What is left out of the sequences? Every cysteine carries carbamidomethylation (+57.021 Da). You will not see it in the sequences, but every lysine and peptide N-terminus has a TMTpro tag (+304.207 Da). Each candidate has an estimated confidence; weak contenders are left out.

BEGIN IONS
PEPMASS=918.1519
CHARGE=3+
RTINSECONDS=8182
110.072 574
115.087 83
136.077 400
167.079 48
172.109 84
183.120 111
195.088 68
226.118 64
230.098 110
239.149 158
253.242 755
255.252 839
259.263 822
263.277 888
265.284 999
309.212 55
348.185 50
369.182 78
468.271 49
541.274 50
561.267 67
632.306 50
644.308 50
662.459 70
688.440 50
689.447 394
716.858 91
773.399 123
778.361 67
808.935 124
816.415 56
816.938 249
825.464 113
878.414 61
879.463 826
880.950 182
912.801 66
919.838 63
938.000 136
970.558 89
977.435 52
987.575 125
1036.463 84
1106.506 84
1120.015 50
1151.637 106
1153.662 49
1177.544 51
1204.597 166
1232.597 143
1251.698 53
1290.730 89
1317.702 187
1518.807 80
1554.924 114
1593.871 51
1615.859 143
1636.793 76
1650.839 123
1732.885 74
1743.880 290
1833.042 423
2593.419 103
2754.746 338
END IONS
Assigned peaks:
- 879.463: y5
- 1204.597: b8
- 1317.702: b9
- 716.858: b10²⁺
- 773.399: b11²⁺
- 816.938: b12²⁺
- 880.950: b13²⁺
- 1743.880: b13-NH3
- 110.072: immonium H
Shortlist:
* VMAEANHFIDLSQIPCNGK (probable)
PTMs: only the fixed ones
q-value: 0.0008
Neutral mass: 2751.434 Da

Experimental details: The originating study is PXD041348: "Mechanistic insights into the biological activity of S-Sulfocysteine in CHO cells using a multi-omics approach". The sample comes from Cricetulus griseus. The sample: run type: fraction series; strain: CHO-K1 GS; material: cells; extract: tryptic peptides, high pH reversed-phase fraction; fraction: fraction 3. Digestion: trypsin. The spectra were recorded on timsTOF Pro.